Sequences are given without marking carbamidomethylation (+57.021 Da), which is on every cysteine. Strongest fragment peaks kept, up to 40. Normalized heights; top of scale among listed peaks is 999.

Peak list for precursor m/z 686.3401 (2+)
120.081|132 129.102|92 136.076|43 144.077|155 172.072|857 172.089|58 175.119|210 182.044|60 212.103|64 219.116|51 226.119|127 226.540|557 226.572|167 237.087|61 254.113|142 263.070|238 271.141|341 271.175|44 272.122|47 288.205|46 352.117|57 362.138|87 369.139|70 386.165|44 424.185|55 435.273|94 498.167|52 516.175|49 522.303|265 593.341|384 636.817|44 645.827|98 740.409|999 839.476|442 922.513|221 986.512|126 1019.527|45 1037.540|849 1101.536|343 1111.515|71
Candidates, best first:
1. NGVDM[+15.9949]VFASFIR [0.99]
Modifications: oxidation on M5
Chemical formula: C61H94N16O18S
Monoisotopic mass: 1370.6653 Da
Precursor error: +0.3 ppm
Share of listed intensity explained: 78%
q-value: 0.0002
Neutral mass: 1370.666 Da
Order taken from the database: N1-G2
Peak annotations: 120.081 (imm F); 144.077 (a2); 172.072 (b2); 175.119 (y1); 254.113 (b3-17); 263.070 (DM[+15.9949] internal); 271.141 (b3); 271.175 (y2-17); 272.122 (GVD internal); 288.205 (y2); 362.138 (VDM[+15.9949] internal); 369.139 (b4-17); 386.165 (b4); 435.273 (y3); 516.175 (b5-17); 522.303 (y4); 593.341 (y5); 740.409 (y6); 839.476 (y7); 922.513 (y8-64); 986.512 (y8); 1037.540 (y9-64); 1101.536 (y9)

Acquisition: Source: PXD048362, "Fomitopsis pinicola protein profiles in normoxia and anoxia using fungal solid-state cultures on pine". The sample is from Fomitopsis pinicola. Digest: trypsin. Spectra from Orbitrap Exploris 480.